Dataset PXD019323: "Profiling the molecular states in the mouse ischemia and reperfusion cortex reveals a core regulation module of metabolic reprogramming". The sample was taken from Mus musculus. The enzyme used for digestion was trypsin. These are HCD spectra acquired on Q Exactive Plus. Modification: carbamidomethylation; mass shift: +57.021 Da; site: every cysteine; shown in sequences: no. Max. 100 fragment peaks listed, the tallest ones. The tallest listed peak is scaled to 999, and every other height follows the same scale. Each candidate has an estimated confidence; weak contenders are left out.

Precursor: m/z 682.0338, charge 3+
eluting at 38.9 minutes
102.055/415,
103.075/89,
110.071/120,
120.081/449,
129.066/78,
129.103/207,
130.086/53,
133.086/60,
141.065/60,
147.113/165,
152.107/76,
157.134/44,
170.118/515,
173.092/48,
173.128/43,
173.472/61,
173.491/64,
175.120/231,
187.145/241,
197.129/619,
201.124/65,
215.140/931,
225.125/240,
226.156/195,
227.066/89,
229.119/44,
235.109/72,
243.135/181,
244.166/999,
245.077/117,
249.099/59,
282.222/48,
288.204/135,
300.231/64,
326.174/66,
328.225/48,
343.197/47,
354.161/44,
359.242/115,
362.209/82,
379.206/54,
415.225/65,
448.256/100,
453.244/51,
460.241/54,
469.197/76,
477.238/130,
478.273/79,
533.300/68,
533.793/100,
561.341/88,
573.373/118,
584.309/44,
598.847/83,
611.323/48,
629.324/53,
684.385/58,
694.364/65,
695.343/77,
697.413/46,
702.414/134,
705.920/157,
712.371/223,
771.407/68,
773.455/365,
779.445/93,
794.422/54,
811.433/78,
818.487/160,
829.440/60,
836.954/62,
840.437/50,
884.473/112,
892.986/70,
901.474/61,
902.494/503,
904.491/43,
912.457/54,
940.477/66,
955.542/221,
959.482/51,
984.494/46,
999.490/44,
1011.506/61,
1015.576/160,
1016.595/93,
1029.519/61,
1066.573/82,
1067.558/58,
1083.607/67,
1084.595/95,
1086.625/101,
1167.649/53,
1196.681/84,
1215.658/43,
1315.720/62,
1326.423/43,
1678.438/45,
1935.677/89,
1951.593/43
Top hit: ELEDFK(hib)LQHGSILGFPK, 90%
Mods: hydroxyisobutyrylation on K6
Elemental formula: C95H146N22O28
Calculated mass: 2043.0677 Da
Precursor mass error: +5.8 ppm
Matched intensity: 49%
Measured neutral mass: 2043.080 Da
Residues the ladder does not order: E1-L2, G10-I12, G14-F15
Fragment annotation:
- 102.055: a1
- 110.071: Imm-H
- 120.081: Imm-F
- 129.103: y1-H2O
- 130.086: y1-NH3
- 147.113: y1
- 173.128: int(SI-CO)
- 201.124: int(SI)
- 215.140: a2
- 225.125: b2-H2O
- 226.156: y2-H2O
- 227.066: int(ED-H2O)
- 243.135: b2
- 244.166: y2
- 245.077: int(ED)
- 300.231: int(K(hib)L-CO)
- 328.225: int(K(hib)L)
- 354.161: b3-H2O
- 362.209: int(FK(hib))
- 448.256: y4
- 469.197: b4-H2O
- 477.238: int(DFK(hib))
- 478.273: y9^2
- 533.300: y10-H2O^2
- 533.793: y10-NH3^2
- 561.341: y5
- 598.847: y11^2
- 705.920: y12^2
- 779.445: y13^2
- 818.487: y8
- 836.954: y14^2
- 901.474: y15^2
- 940.477: b16-H2O^2
- 955.542: y9
- 1066.573: y10-NH3
- 1083.607: y10
- 1196.681: y11